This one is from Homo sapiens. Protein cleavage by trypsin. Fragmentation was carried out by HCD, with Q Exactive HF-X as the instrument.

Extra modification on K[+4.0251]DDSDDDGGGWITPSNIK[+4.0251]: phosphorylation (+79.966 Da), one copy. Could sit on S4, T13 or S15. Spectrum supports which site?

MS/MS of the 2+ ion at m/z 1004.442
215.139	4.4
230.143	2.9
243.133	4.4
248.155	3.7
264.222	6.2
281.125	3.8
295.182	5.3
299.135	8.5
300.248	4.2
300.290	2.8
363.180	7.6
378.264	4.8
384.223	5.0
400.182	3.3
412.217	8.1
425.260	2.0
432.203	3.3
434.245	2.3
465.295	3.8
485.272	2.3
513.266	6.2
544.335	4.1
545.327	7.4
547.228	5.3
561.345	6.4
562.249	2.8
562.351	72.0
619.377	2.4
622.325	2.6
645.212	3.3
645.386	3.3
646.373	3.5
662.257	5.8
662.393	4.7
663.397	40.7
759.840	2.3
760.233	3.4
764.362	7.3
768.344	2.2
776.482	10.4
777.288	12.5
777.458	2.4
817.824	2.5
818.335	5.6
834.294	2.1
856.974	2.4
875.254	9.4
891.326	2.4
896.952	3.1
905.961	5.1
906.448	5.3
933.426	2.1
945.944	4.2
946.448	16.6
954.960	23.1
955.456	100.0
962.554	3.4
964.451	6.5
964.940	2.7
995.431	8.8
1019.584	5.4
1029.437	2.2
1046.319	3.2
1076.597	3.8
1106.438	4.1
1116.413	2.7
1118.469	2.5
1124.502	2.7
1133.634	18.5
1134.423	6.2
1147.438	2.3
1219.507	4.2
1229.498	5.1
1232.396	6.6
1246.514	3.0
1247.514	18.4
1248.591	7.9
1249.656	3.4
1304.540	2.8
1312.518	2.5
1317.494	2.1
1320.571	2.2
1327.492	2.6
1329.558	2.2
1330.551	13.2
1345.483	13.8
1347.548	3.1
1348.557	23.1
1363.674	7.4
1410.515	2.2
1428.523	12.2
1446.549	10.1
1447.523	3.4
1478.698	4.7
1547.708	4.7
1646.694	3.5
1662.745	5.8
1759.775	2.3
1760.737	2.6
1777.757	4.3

Site: S4. Peptide: K[+4.0251]DDS[+79.9663]DDDGGGWITPSNIK[+4.0251]. It is S4, and not T13, that fits y6 at 663.397, y11 at 1133.634 and b12 at 1345.483. The signal assigned to y5 at 562.351, y6 at 663.397 and y11 at 1133.634 is compatible with S4 and not with S15.

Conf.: 99%
Ion assignments:
| m/z | ion |
|---|---|
| 264.222 | y2 |
| 378.264 | y3 |
| 465.295 | y4 |
| 562.351 | y5 |
| 663.397 | y6 |
| 776.482 | y7 |
| 962.554 | y8 |
| 1019.584 | y9 |
| 1076.597 | y10 |
| 1133.634 | y11 |
| 1363.674 | y13 |
| 1478.698 | y14 |
| 1760.737 | y16 |
| 248.155 | b2 |
| 363.180 | b3 |
| 645.212 | b5 |
| 760.233 | b6 |
| 875.254 | b7 |
| 1046.319 | b10 |
| 1232.396 | b11 |
| 1345.483 | b12 |
| 1446.549 | b13 |
| 544.335 | y5-H2O |
| 545.327 | y5-NH3 |
| 645.386 | y6-H2O |
| 646.373 | y6-NH3 |
| 1547.708 | y15-H3PO4 |
| 1662.745 | y16-H3PO4 |
| 1777.757 | y17-H3PO4 |
| 230.143 | b2-H2O |
| 432.203 | b4-H3PO4 |
| 547.228 | b5-H3PO4 |
| 662.257 | b6-H3PO4 |
| 777.288 | b7-H3PO4 |
| 834.294 | b8-H3PO4 |
| 891.326 | b9-H3PO4 |
| 1134.423 | b11-H3PO4 |
| 1247.514 | b12-H3PO4 |
| 1327.492 | b12-H2O |
| 1348.557 | b13-H3PO4 |
| 1428.523 | b13-H2O |
| 1646.694 | b16-H3PO4 |
| 1759.775 | b17-H3PO4 |
| 1317.494 | a12 |
| 955.456 | precursor-H3PO4++ |
| 995.431 | precursor-H2O++ |
| 215.139 | internal-IT |
| 281.125 | internal-PSN-H2O |
| 299.135 | internal-PSN |
| 400.182 | internal-TPSN |
| 412.217 | internal-PSNI |